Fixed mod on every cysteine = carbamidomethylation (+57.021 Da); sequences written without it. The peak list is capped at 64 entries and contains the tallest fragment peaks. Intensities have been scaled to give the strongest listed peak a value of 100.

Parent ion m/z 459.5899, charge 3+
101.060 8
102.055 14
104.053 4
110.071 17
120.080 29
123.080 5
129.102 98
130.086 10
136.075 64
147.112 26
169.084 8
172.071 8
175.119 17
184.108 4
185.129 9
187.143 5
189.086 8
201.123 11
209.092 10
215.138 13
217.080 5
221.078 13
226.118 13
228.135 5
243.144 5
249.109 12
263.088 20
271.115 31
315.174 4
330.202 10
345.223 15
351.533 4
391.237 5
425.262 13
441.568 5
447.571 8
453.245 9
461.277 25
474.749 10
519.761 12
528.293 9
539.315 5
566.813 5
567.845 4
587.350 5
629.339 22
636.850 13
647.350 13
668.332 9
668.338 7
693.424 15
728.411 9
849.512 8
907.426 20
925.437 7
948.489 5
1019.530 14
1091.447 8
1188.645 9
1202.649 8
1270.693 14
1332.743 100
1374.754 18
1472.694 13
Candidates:
1. NGQDLGVAFKISK (confidence 0.90)
PTMs: none
Formula: C61H101N17O19
Theoretical neutral mass: 1375.7460 Da
Precursor mass error: +1.4 ppm
Matched intensity: 25%
Order taken from the database: N1-G2, D4-L5, G6-V7, A8-S12
Marked peaks: {"y1": 147.112, "y6": 693.424, "y8": 849.512, "y8²⁺": 425.262, "y10²⁺": 539.315, "b2": 172.071, "y1-H2O": 129.102, "y1-NH3": 130.086, "y3-NH3": 330.202, "y11-NH3": 1188.645, "Imm-F": 120.080}

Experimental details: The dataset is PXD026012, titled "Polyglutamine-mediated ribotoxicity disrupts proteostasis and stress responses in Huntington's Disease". Species in the dataset: Homo sapiens and Mus musculus. Conditions of this sample: method: HCD, Orbitrap MS/MS peak list (MaxQuant). The digestion used trypsin. Fragment peaks have been charge-reduced to 1+ wherever their charge could be determined.